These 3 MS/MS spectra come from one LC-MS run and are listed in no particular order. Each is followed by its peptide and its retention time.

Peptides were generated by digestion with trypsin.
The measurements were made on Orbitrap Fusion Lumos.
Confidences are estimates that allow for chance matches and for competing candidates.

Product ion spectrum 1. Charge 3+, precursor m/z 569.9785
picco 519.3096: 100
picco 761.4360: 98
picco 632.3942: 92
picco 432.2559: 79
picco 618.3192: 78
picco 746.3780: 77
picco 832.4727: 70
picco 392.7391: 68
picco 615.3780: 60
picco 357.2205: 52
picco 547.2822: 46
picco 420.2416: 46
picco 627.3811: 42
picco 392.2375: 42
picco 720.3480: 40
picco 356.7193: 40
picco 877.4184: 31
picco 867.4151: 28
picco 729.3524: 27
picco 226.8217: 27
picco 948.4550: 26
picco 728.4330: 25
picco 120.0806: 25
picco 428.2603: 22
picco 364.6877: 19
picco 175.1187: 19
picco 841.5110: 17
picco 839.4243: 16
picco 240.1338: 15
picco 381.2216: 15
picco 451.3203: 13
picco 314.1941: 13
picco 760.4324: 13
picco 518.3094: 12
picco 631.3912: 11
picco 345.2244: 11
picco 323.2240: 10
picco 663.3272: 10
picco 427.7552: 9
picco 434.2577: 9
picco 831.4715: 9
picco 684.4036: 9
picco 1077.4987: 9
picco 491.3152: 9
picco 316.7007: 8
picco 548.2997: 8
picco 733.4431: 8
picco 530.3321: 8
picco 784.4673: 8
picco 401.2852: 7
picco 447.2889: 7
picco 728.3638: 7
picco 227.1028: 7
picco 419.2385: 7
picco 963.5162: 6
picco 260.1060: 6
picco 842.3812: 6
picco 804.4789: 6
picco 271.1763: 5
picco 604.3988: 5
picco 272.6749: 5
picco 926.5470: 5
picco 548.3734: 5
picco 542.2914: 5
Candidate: (tmtpro)-ENN(deam)GFITPEIIR - very likely, 95%
What each peak is:
picco 519.3096: 100 unassigned
picco 761.4360: 98 unassigned
picco 632.3942: 92 unassigned
picco 432.2559: 79 unassigned
picco 618.3192: 78 unassigned
picco 746.3780: 77 unassigned
picco 832.4727: 70 unassigned
picco 392.7391: 68 unassigned
picco 615.3780: 60 unassigned
picco 357.2205: 52 unassigned
picco 547.2822: 46 unassigned
picco 420.2416: 46 unassigned
picco 627.3811: 42 y5
picco 392.2375: 42 unassigned
picco 720.3480: 40 b4
picco 356.7193: 40 unassigned
picco 877.4184: 31 unassigned
picco 867.4151: 28 b5
picco 729.3524: 27 unassigned
picco 226.8217: 27 unassigned
picco 948.4550: 26 unassigned
picco 728.4330: 25 y6
picco 120.0806: 25 immonium F
picco 428.2603: 22 unassigned
picco 364.6877: 19 unassigned
picco 175.1187: 19 y1
picco 841.5110: 17 y7
picco 839.4243: 16 a5
picco 240.1338: 15 unassigned
picco 381.2216: 15 unassigned
picco 451.3203: 13 unassigned
picco 314.1941: 13 y5++
picco 760.4324: 13 unassigned
picco 518.3094: 12 unassigned
picco 631.3912: 11 unassigned
picco 345.2244: 11 unassigned
picco 323.2240: 10 unassigned
picco 663.3272: 10 b3
picco 427.7552: 9 unassigned
picco 434.2577: 9 b1
picco 831.4715: 9 unassigned
picco 684.4036: 9 unassigned
picco 1077.4987: 9 unassigned
picco 491.3152: 9 unassigned
picco 316.7007: 8 unassigned
picco 548.2997: 8 b2
picco 733.4431: 8 unassigned
picco 530.3321: 8 y4
picco 784.4673: 8 unassigned
picco 401.2852: 7 y3
picco 447.2889: 7 unassigned
picco 728.3638: 7 unassigned
picco 227.1028: 7 unassigned
picco 419.2385: 7 unassigned
picco 963.5162: 6 unassigned
picco 260.1060: 6 unassigned
picco 842.3812: 6 unassigned
picco 804.4789: 6 unassigned
picco 271.1763: 5 y2-NH3
picco 604.3988: 5 unassigned
picco 272.6749: 5 unassigned
picco 926.5470: 5 unassigned
picco 548.3734: 5 unassigned
picco 542.2914: 5 unassigned
tR = 73.9 min

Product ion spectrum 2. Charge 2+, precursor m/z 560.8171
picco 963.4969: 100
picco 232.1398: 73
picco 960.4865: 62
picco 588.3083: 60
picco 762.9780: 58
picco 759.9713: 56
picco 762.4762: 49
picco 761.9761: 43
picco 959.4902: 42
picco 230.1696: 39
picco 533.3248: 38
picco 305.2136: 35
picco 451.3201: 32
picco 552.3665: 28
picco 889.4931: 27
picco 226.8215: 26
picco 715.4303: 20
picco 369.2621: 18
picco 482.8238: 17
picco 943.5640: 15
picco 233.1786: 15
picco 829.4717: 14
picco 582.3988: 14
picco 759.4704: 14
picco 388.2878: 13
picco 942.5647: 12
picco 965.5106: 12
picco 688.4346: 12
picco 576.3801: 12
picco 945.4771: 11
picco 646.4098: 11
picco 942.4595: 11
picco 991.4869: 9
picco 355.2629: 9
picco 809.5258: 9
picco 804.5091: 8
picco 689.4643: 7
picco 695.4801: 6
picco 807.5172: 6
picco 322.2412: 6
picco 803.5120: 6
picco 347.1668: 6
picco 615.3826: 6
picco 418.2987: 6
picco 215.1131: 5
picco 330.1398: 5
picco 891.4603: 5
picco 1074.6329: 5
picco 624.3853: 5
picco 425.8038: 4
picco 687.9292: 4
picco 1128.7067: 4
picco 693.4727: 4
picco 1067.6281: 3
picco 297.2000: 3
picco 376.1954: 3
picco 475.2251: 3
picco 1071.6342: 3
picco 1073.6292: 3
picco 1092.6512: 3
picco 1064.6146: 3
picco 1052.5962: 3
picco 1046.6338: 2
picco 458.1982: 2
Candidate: (tmtpro)-LDLQN(deam)GR - near certain, 99%
What each peak is:
picco 963.4969: 100 unassigned
picco 232.1398: 73 y2
picco 960.4865: 62 unassigned
picco 588.3083: 60 y5
picco 762.9780: 58 unassigned
picco 759.9713: 56 unassigned
picco 762.4762: 49 unassigned
picco 761.9761: 43 unassigned
picco 959.4902: 42 unassigned
picco 230.1696: 39 unassigned
picco 533.3248: 38 b2
picco 305.2136: 35 tag ion
picco 451.3201: 32 unassigned
picco 552.3665: 28 unassigned
picco 889.4931: 27 b5
picco 226.8215: 26 unassigned
picco 715.4303: 20 unassigned
picco 369.2621: 18 unassigned
picco 482.8238: 17 unassigned
picco 943.5640: 15 unassigned
picco 233.1786: 15 unassigned
picco 829.4717: 14 unassigned
picco 582.3988: 14 unassigned
picco 759.4704: 14 unassigned
picco 388.2878: 13 unassigned
picco 942.5647: 12 unassigned
picco 965.5106: 12 unassigned
picco 688.4346: 12 unassigned
picco 576.3801: 12 unassigned
picco 945.4771: 11 unassigned
picco 646.4098: 11 b3
picco 942.4595: 11 unassigned
picco 991.4869: 9 unassigned
picco 355.2629: 9 unassigned
picco 809.5258: 9 unassigned
picco 804.5091: 8 unassigned
picco 689.4643: 7 unassigned
picco 695.4801: 6 unassigned
picco 807.5172: 6 unassigned
picco 322.2412: 6 unassigned
picco 803.5120: 6 unassigned
picco 347.1668: 6 y3
picco 615.3826: 6 unassigned
picco 418.2987: 6 b1
picco 215.1131: 5 y2-NH3
picco 330.1398: 5 y3-NH3
picco 891.4603: 5 unassigned
picco 1074.6329: 5 unassigned
picco 624.3853: 5 unassigned
picco 425.8038: 4 unassigned
picco 687.9292: 4 unassigned
picco 1128.7067: 4 unassigned
picco 693.4727: 4 unassigned
picco 1067.6281: 3 unassigned
picco 297.2000: 3 unassigned
picco 376.1954: 3 unassigned
picco 475.2251: 3 y4
picco 1071.6342: 3 unassigned
picco 1073.6292: 3 unassigned
picco 1092.6512: 3 unassigned
picco 1064.6146: 3 unassigned
picco 1052.5962: 3 unassigned
picco 1046.6338: 2 unassigned
picco 458.1982: 2 y4-NH3
tR = 49.4 min

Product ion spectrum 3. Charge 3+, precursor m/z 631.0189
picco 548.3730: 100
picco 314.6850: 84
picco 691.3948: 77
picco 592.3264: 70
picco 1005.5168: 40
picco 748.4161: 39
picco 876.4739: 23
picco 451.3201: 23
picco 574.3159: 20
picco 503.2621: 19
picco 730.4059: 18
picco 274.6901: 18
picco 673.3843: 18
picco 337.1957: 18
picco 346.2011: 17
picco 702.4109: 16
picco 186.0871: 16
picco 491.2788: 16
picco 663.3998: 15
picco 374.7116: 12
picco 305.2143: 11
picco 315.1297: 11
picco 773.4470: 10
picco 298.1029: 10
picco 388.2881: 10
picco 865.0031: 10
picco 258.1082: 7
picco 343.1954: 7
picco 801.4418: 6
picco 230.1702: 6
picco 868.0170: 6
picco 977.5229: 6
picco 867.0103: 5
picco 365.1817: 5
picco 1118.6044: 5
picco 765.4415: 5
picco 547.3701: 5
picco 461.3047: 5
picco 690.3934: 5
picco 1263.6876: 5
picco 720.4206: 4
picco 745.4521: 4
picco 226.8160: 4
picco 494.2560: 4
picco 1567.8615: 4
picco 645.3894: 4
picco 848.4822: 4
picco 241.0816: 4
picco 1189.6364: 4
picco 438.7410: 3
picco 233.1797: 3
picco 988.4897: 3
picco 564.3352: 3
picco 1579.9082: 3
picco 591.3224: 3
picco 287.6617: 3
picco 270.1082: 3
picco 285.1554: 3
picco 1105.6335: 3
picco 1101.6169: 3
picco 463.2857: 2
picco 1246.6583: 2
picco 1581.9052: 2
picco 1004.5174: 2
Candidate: (tmtpro)-GETVGQELAGN(-nh3)PK(tmtpro) - very likely, 90%
What each peak is:
picco 548.3730: 100 y2
picco 314.6850: 84 y3-NH3++
picco 691.3948: 77 b4
picco 592.3264: 70 b3
picco 1005.5168: 40 b7
picco 748.4161: 39 b5
picco 876.4739: 23 b6
picco 451.3201: 23 y1
picco 574.3159: 20 b3-H2O
picco 503.2621: 19 unassigned
picco 730.4059: 18 b5-H2O
picco 274.6901: 18 y2++
picco 673.3843: 18 b4-H2O
picco 337.1957: 18 unassigned
picco 346.2011: 17 unassigned
picco 702.4109: 16 y4
picco 186.0871: 16 int(GQ)
picco 491.2788: 16 b2
picco 663.3998: 15 a4
picco 374.7116: 12 unassigned
picco 305.2143: 11 tag ion
picco 315.1297: 11 int(GQE)
picco 773.4470: 10 y5
picco 298.1029: 10 unassigned
picco 388.2881: 10 unassigned
picco 865.0031: 10 unassigned
picco 258.1082: 7 int(QE)
picco 343.1954: 7 y4-NH3++
picco 801.4418: 6 unassigned
picco 230.1702: 6 unassigned
picco 868.0170: 6 unassigned
picco 977.5229: 6 a7
picco 867.0103: 5 unassigned
picco 365.1817: 5 unassigned
picco 1118.6044: 5 b8
picco 765.4415: 5 unassigned
picco 547.3701: 5 unassigned
picco 461.3047: 5 unassigned
picco 690.3934: 5 unassigned
picco 1263.6876: 5 unassigned
picco 720.4206: 4 a5
picco 745.4521: 4 unassigned
picco 226.8160: 4 unassigned
picco 494.2560: 4 unassigned
picco 1567.8615: 4 unassigned
picco 645.3894: 4 y3
picco 848.4822: 4 a6
picco 241.0816: 4 unassigned
picco 1189.6364: 4 b9
picco 438.7410: 3 unassigned
picco 233.1797: 3 unassigned
picco 988.4897: 3 b7-NH3
picco 564.3352: 3 a3
picco 1579.9082: 3 unassigned
picco 591.3224: 3 unassigned
picco 287.6617: 3 unassigned
picco 270.1082: 3 unassigned
picco 285.1554: 3 int(VGQ)
picco 1105.6335: 3 unassigned
picco 1101.6169: 3 unassigned
picco 463.2857: 2 a2
picco 1246.6583: 2 b10
picco 1581.9052: 2 unassigned
picco 1004.5174: 2 unassigned
tR = 54.0 min